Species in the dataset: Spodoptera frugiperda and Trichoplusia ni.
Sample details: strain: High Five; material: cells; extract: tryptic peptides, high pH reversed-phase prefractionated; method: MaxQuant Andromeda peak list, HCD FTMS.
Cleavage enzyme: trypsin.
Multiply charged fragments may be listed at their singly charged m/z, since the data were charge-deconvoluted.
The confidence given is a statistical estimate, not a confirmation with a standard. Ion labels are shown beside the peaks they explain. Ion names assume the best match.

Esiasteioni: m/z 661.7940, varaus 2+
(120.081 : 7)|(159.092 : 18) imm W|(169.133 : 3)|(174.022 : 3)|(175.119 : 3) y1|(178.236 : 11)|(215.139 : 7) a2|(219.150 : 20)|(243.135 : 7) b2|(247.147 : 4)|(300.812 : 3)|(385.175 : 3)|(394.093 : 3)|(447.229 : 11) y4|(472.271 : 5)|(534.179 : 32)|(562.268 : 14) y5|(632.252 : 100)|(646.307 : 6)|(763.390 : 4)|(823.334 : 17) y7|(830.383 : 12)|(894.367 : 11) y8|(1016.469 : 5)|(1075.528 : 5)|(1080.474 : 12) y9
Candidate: IEWANM(ox)DGSQR - 99%
PTMs: oxidation on M6
Formula: C54H83N17O20S
Monoisotopic mass: 1321.5721 Da
From protein: Nidogen-1 isoform X1 (LOC113497286, A0A7E5VWB2)
Residues: 1458-1468
Protein's organism: Trichoplusia ni
Observed mass: 1321.573 Da
Order taken from the database: I1-E2, N5-M6, G8-Q10